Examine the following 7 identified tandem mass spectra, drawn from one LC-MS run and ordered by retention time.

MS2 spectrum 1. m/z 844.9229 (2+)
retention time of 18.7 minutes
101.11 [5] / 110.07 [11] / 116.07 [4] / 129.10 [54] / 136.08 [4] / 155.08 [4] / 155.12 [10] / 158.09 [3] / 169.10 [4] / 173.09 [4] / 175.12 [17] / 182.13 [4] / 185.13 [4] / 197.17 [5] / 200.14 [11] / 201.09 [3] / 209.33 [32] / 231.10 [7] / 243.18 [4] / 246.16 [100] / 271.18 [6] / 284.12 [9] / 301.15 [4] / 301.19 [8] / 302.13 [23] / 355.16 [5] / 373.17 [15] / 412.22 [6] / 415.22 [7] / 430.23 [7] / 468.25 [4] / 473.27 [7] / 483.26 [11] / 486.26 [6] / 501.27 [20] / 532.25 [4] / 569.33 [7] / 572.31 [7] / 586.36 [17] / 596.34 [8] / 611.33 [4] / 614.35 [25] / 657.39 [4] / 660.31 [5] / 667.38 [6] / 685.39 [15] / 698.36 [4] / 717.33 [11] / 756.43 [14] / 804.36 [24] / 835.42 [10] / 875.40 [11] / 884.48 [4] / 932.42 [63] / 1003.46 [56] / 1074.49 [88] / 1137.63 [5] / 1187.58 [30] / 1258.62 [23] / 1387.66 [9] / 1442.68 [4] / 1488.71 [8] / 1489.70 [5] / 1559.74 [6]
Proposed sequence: KATEAIAAGASGGANGDAR picked at isotope +1 [99%]
Matched peaks:
101.11 [5] a1 / 110.07 [11] none / 116.07 [4] none / 129.10 [54] none / 136.08 [4] none / 155.08 [4] int(AT-H2O) / 155.12 [10] none / 158.09 [3] y1-NH3 / 169.10 [4] none / 173.09 [4] int(AT) / 175.12 [17] y1 / 182.13 [4] b2-H2O / 185.13 [4] int(AI) / 197.17 [5] none / 200.14 [11] b2 / 201.09 [3] int(EA) / 209.33 [32] none / 231.10 [7] int(TE) / 243.18 [4] none / 246.16 [100] y2 / 271.18 [6] none / 284.12 [9] int(ATE-H2O) / 301.15 [4] none / 301.19 [8] b3 / 302.13 [23] int(ATE) / 355.16 [5] none / 373.17 [15] int(ATEA) / 412.22 [6] b4-H2O / 415.22 [7] int(TEAI) / 430.23 [7] b4 / 468.25 [4] none / 473.27 [7] a5 / 483.26 [11] b5-H2O / 486.26 [6] b11 2+ / 501.27 [20] b5 / 532.25 [4] y5 / 569.33 [7] none / 572.31 [7] none / 586.36 [17] a6 / 596.34 [8] b6-H2O / 611.33 [4] none / 614.35 [25] b6 / 657.39 [4] a7 / 660.31 [5] y7 / 667.38 [6] b7-H2O / 685.39 [15] b7 / 698.36 [4] none / 717.33 [11] y8 / 756.43 [14] b8 / 804.36 [24] y9 / 835.42 [10] precursor-H2O 2+ / 875.40 [11] y10 / 884.48 [4] b10 / 932.42 [63] y11 / 1003.46 [56] y12 / 1074.49 [88] y13 / 1137.63 [5] none / 1187.58 [30] y14 / 1258.62 [23] y15 / 1387.66 [9] y16 / 1442.68 [4] b17 / 1488.71 [8] y17 / 1489.70 [5] none / 1559.74 [6] y18

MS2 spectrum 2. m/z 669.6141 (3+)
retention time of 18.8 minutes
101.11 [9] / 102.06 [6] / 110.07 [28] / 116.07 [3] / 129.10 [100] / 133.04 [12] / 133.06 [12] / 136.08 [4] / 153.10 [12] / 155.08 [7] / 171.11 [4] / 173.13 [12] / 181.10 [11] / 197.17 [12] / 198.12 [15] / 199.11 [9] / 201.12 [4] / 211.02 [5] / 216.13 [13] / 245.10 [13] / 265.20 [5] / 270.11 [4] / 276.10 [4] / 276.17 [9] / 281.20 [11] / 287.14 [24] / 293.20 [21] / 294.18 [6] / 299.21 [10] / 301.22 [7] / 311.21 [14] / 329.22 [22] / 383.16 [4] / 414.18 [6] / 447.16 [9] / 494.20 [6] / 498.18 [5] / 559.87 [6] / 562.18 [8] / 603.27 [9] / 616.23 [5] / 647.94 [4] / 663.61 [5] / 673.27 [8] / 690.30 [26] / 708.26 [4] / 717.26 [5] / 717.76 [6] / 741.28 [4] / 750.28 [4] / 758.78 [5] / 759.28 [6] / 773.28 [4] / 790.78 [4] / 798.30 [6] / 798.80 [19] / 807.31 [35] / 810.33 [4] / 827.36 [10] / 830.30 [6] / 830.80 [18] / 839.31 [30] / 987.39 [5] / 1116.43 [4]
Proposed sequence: KSIPM[Oxidation]SDDEC[Carbamidomethyl]HSRC[Carbamidomethyl]PGN picked at isotope +1 [95%]
Matched peaks:
101.11 [9] a1 / 102.06 [6] Imm-E / 110.07 [28] Imm-H / 116.07 [3] none / 129.10 [100] none / 133.04 [12] Imm-C(cam) / 133.06 [12] y1 / 136.08 [4] none / 153.10 [12] none / 155.08 [7] int(PG) / 171.11 [4] none / 173.13 [12] int(SI-CO) / 181.10 [11] none / 197.17 [12] none / 198.12 [15] b2-H2O / 199.11 [9] b2-NH3 / 201.12 [4] int(SI) / 211.02 [5] none / 216.13 [13] b2 / 245.10 [13] int(PM[Oxidation]) / 265.20 [5] none / 270.11 [4] y3-NH3 / 276.10 [4] none / 276.17 [9] none / 281.20 [11] none / 287.14 [24] y3 / 293.20 [21] none / 294.18 [6] none / 299.21 [10] none / 301.22 [7] a3 / 311.21 [14] b3-H2O / 329.22 [22] b3 / 383.16 [4] none / 414.18 [6] y7 2+ / 447.16 [9] y4 / 494.20 [6] y8 2+ / 498.18 [5] none / 559.87 [6] y14 3+ / 562.18 [8] int(PM[Oxidation]SDD) / 603.27 [9] y5 / 616.23 [5] y10 2+ / 647.94 [4] precursor-CH4SO 3+ / 663.61 [5] precursor-NH3 3+ / 673.27 [8] y6-NH3 / 690.30 [26] y6 / 708.26 [4] y12-H2O 2+ / 717.26 [5] y12 2+ / 717.76 [6] y12 2+ 13C / 741.28 [4] none / 750.28 [4] none / 758.78 [5] y13-CH4SO 2+ / 759.28 [6] y13-CH4SO 2+ 13C / 773.28 [4] none / 790.78 [4] y13 2+ / 798.30 [6] none / 798.80 [19] none / 807.31 [35] y14-CH4SO 2+ / 810.33 [4] y7-NH3 / 827.36 [10] y7 / 830.30 [6] y14-H2O 2+ / 830.80 [18] y14-NH3 2+ / 839.31 [30] y14 2+ / 987.39 [5] y8 / 1116.43 [4] y9

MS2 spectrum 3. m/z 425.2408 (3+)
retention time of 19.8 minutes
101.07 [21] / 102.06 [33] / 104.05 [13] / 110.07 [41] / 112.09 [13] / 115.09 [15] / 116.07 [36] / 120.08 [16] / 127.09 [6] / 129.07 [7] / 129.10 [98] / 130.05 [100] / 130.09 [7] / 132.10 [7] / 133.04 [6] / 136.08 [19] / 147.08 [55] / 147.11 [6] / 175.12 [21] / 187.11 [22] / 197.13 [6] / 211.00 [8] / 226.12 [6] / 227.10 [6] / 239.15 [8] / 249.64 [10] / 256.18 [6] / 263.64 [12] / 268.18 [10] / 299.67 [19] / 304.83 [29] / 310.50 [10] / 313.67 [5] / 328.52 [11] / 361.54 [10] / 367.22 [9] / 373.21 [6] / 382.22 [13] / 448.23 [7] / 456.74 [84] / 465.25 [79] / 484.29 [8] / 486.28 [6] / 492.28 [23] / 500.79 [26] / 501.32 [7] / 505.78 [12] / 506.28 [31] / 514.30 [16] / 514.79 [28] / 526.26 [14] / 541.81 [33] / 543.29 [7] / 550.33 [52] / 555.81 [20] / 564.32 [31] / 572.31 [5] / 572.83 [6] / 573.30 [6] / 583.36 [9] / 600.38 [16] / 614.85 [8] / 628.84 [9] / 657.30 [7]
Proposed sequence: KREEMVRVVQ [99%]
Matched peaks:
101.07 [21] Imm-Q / 102.06 [33] Imm-E / 104.05 [13] Imm-M / 110.07 [41] none / 112.09 [13] Imm-R-NH3 / 115.09 [15] none / 116.07 [36] none / 120.08 [16] none / 127.09 [6] none / 129.07 [7] y1-H2O / 129.10 [98] none / 130.05 [100] y1-NH3 / 130.09 [7] none / 132.10 [7] none / 133.04 [6] none / 136.08 [19] none / 147.08 [55] y1 / 147.11 [6] none / 175.12 [21] none / 187.11 [22] none / 197.13 [6] none / 211.00 [8] none / 226.12 [6] none / 227.10 [6] none / 239.15 [8] none / 249.64 [10] none / 256.18 [6] int(VR) / 263.64 [12] b4-NH3 2+ / 268.18 [10] b2-NH3 / 299.67 [19] none / 304.83 [29] none / 310.50 [10] none / 313.67 [5] none / 328.52 [11] none / 361.54 [10] none / 367.22 [9] none / 373.21 [6] none / 382.22 [13] none / 448.23 [7] none / 456.74 [84] b7-NH3 2+ / 465.25 [79] b7 2+ / 484.29 [8] y4-NH3 / 486.28 [6] none / 492.28 [23] none / 500.79 [26] none / 501.32 [7] y4 / 505.78 [12] b8-H2O 2+ / 506.28 [31] b8-NH3 2+ / 514.30 [16] none / 514.79 [28] b8 2+ / 526.26 [14] b4-NH3 / 541.81 [33] none / 543.29 [7] b4 / 550.33 [52] none / 555.81 [20] b9-NH3 2+ / 564.32 [31] b9 2+ / 572.31 [5] none / 572.83 [6] none / 573.30 [6] y9 2+ / 583.36 [9] y5-NH3 / 600.38 [16] y5 / 614.85 [8] none / 628.84 [9] none / 657.30 [7] b5-NH3

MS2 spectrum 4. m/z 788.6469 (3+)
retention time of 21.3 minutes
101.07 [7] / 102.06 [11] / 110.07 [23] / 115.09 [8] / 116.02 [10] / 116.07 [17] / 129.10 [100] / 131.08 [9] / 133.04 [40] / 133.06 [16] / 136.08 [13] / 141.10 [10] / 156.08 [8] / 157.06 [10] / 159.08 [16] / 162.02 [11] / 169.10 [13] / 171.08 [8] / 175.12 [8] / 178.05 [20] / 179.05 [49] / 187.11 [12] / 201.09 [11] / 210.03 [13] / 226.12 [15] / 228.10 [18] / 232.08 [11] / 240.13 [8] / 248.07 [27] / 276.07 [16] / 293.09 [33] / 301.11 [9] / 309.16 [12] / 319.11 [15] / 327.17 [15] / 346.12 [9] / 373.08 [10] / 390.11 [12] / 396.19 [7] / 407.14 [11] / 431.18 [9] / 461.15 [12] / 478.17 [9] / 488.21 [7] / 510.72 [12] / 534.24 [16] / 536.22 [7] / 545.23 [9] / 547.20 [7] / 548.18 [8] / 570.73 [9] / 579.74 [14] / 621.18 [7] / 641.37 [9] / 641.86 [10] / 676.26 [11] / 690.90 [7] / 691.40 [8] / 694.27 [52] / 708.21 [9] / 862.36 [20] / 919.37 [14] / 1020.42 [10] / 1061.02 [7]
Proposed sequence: KSC[Carbamidomethyl]SAC[Carbamidomethyl]PAGTSSAEGSVSC[Carbamidomethyl]ANNC[Carbamidomethyl] picked at isotope +2 [90%]
Matched peaks:
101.07 [7] none / 102.06 [11] Imm-E / 110.07 [23] none / 115.09 [8] none / 116.02 [10] none / 116.07 [17] none / 129.10 [100] none / 131.08 [9] none / 133.04 [40] Imm-C(cam) / 133.06 [16] none / 136.08 [13] none / 141.10 [10] none / 156.08 [8] none / 157.06 [10] none / 159.08 [16] none / 162.02 [11] none / 169.10 [13] none / 171.08 [8] none / 175.12 [8] none / 178.05 [20] none / 179.05 [49] y1 / 187.11 [12] none / 201.09 [11] none / 210.03 [13] none / 226.12 [15] int(PAG) / 228.10 [18] none / 232.08 [11] none / 240.13 [8] none / 248.07 [27] none / 276.07 [16] y2-NH3 / 293.09 [33] y2 / 301.11 [9] none / 309.16 [12] none / 319.11 [15] int(C[Carbamidomethyl]SA) / 327.17 [15] int(PAGT) / 346.12 [9] int(C[Carbamidomethyl]AN) / 373.08 [10] none / 390.11 [12] y3-NH3 / 396.19 [7] none / 407.14 [11] y3 / 431.18 [9] none / 461.15 [12] y4-NH3 / 478.17 [9] y4 / 488.21 [7] none / 510.72 [12] b10 2+ / 534.24 [16] b5 / 536.22 [7] none / 545.23 [9] b11-H2O 2+ / 547.20 [7] none / 548.18 [8] none / 570.73 [9] none / 579.74 [14] none / 621.18 [7] y5-NH3 / 641.37 [9] none / 641.86 [10] none / 676.26 [11] b6-H2O / 690.90 [7] none / 691.40 [8] none / 694.27 [52] b6 / 708.21 [9] y6-NH3 / 862.36 [20] b8 / 919.37 [14] b9 / 1020.42 [10] b10 / 1061.02 [7] none

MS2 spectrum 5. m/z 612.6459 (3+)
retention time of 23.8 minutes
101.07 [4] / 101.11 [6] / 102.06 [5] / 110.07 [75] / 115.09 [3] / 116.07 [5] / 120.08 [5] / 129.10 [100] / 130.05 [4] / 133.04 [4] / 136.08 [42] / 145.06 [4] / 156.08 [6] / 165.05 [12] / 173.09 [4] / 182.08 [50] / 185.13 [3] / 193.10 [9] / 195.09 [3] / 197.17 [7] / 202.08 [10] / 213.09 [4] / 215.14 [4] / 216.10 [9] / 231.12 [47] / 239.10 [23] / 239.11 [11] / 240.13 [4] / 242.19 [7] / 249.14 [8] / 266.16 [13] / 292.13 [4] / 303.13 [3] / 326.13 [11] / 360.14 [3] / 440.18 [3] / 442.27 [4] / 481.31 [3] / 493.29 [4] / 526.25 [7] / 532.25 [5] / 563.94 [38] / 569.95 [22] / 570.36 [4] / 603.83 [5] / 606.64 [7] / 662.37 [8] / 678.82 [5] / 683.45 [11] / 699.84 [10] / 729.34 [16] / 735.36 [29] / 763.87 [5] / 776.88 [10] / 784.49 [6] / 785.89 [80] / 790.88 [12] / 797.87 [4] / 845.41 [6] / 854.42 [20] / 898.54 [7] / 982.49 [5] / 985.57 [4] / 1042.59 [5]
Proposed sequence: KHTASYGTGRDTLRC[Carbamidomethyl]L [90%]
Matched peaks:
101.07 [4] none / 101.11 [6] a1 / 102.06 [5] none / 110.07 [75] Imm-H / 115.09 [3] none / 116.07 [5] none / 120.08 [5] none / 129.10 [100] none / 130.05 [4] none / 133.04 [4] Imm-C(cam) / 136.08 [42] Imm-Y / 145.06 [4] none / 156.08 [6] none / 165.05 [12] none / 173.09 [4] none / 182.08 [50] none / 185.13 [3] none / 193.10 [9] none / 195.09 [3] none / 197.17 [7] none / 202.08 [10] none / 213.09 [4] none / 215.14 [4] none / 216.10 [9] int(GTG) / 231.12 [47] none / 239.10 [23] none / 239.11 [11] none / 240.13 [4] none / 242.19 [7] none / 249.14 [8] b2-NH3 / 266.16 [13] b2 / 292.13 [4] y2 / 303.13 [3] none / 326.13 [11] none / 360.14 [3] none / 440.18 [3] none / 442.27 [4] none / 481.31 [3] none / 493.29 [4] none / 526.25 [7] none / 532.25 [5] none / 563.94 [38] none / 569.95 [22] y15 3+ / 570.36 [4] none / 603.83 [5] none / 606.64 [7] precursor-H2O 3+ / 662.37 [8] y5 / 678.82 [5] none / 683.45 [11] none / 699.84 [10] y12 2+ / 729.34 [16] none / 735.36 [29] y13 2+ / 763.87 [5] none / 776.88 [10] y14-H2O 2+ / 784.49 [6] none / 785.89 [80] y14 2+ / 790.88 [12] none / 797.87 [4] none / 845.41 [6] y15-H2O 2+ / 854.42 [20] y15 2+ / 898.54 [7] none / 982.49 [5] none / 985.57 [4] none / 1042.59 [5] none

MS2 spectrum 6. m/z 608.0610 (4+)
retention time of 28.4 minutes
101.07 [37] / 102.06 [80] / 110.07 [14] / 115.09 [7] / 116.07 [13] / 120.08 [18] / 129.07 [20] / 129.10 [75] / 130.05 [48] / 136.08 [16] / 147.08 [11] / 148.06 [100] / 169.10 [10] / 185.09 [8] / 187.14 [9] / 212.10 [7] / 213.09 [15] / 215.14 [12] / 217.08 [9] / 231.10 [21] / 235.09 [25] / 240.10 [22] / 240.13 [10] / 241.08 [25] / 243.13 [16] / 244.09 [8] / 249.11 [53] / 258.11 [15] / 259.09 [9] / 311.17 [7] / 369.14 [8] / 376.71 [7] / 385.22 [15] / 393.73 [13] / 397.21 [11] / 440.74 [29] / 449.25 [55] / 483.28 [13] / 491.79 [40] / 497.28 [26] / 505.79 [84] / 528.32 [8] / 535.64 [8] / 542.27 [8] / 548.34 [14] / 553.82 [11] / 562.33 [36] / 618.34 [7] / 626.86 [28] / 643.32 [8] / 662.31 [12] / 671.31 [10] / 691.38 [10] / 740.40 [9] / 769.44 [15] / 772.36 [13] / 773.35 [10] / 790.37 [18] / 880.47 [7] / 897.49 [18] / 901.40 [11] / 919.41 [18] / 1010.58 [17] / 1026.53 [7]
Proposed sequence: KAARLNDQLLEEQEQREQTE picked at isotope +1 [99%]
Matched peaks:
101.07 [37] Imm-Q / 102.06 [80] Imm-E / 110.07 [14] none / 115.09 [7] none / 116.07 [13] none / 120.08 [18] none / 129.07 [20] none / 129.10 [75] none / 130.05 [48] y1-H2O / 136.08 [16] none / 147.08 [11] none / 148.06 [100] y1 / 169.10 [10] none / 185.09 [8] none / 187.14 [9] none / 212.10 [7] none / 213.09 [15] none / 215.14 [12] int(LE-CO) / 217.08 [9] none / 231.10 [21] y2-H2O / 235.09 [25] none / 240.10 [22] int(EQ-H2O) / 240.13 [10] none / 241.08 [25] int(EE-H2O) / 243.13 [16] int(LE) / 244.09 [8] int(DQ) / 249.11 [53] y2 / 258.11 [15] int(EQ) / 259.09 [9] int(EE) / 311.17 [7] none / 369.14 [8] none / 376.71 [7] b7-NH3 2+ / 385.22 [15] b7 2+ / 393.73 [13] none / 397.21 [11] none / 440.74 [29] b8-NH3 2+ / 449.25 [55] b8 2+ / 483.28 [13] none / 491.79 [40] none / 497.28 [26] b9-NH3 2+ / 505.79 [84] b9 2+ / 528.32 [8] none / 535.64 [8] none / 542.27 [8] int(QEQR) / 548.34 [14] none / 553.82 [11] b10-NH3 2+ / 562.33 [36] b10 2+ / 618.34 [7] b11-NH3 2+ / 626.86 [28] b11 2+ / 643.32 [8] none / 662.31 [12] y5 / 671.31 [10] none / 691.38 [10] b12 2+ / 740.40 [9] none / 769.44 [15] b7 / 772.36 [13] y6-H2O / 773.35 [10] y6-NH3 / 790.37 [18] y6 / 880.47 [7] b8-NH3 / 897.49 [18] b8 / 901.40 [11] y7-H2O / 919.41 [18] y7 / 1010.58 [17] b9 / 1026.53 [7] b17 2+

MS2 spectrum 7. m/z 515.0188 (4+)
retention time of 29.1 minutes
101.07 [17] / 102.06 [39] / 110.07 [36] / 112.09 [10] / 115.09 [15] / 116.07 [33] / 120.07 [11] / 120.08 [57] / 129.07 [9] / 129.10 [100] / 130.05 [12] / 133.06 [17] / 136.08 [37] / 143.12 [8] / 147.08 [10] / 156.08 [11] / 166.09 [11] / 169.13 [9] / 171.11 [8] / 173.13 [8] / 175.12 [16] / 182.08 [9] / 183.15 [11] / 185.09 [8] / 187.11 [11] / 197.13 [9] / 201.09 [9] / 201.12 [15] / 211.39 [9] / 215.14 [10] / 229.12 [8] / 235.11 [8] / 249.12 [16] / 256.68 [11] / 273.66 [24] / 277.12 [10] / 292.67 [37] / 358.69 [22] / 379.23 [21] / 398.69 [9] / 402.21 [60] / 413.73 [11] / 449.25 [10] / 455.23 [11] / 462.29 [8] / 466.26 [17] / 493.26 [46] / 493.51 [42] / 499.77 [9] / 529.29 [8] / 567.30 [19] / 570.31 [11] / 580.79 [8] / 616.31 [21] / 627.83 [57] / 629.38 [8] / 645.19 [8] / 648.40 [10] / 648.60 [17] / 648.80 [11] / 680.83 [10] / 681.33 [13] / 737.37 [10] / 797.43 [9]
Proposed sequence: GRVRDLEAELDQEQRRS [90%]
Matched peaks:
101.07 [17] Imm-Q / 102.06 [39] Imm-E / 110.07 [36] none / 112.09 [10] Imm-R-NH3 / 115.09 [15] none / 116.07 [33] none / 120.07 [11] none / 120.08 [57] none / 129.07 [9] none / 129.10 [100] none / 130.05 [12] none / 133.06 [17] none / 136.08 [37] none / 143.12 [8] none / 147.08 [10] none / 156.08 [11] none / 166.09 [11] none / 169.13 [9] none / 171.11 [8] none / 173.13 [8] none / 175.12 [16] none / 182.08 [9] none / 183.15 [11] none / 185.09 [8] none / 187.11 [11] none / 197.13 [9] none / 201.09 [9] none / 201.12 [15] none / 211.39 [9] none / 215.14 [10] none / 229.12 [8] none / 235.11 [8] none / 249.12 [16] none / 256.68 [11] none / 273.66 [24] y4 2+ / 277.12 [10] none / 292.67 [37] b5 2+ / 358.69 [22] none / 379.23 [21] none / 398.69 [9] none / 402.21 [60] y6 2+ / 413.73 [11] b7 2+ / 449.25 [10] b8 2+ / 455.23 [11] none / 462.29 [8] none / 466.26 [17] none / 493.26 [46] none / 493.51 [42] none / 499.77 [9] none / 529.29 [8] y4-NH3 / 567.30 [19] b5-NH3 / 570.31 [11] b10 2+ / 580.79 [8] y9 2+ / 616.31 [21] y10 2+ / 627.83 [57] b11 2+ / 629.38 [8] none / 645.19 [8] none / 648.40 [10] none / 648.60 [17] none / 648.80 [11] none / 680.83 [10] y11 2+ / 681.33 [13] y11 2+ 13C / 737.37 [10] y12 2+ / 797.43 [9] none

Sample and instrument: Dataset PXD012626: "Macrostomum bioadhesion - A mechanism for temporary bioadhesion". This one is from Macrostomum lignano. Recorded for this sample: strain: DV1; material: tail tissue; extract: deglycosylated. The peptides result from digestion with Lys-N. The mass spectrometer used was Q Exactive, with HCD as the fragmentation method.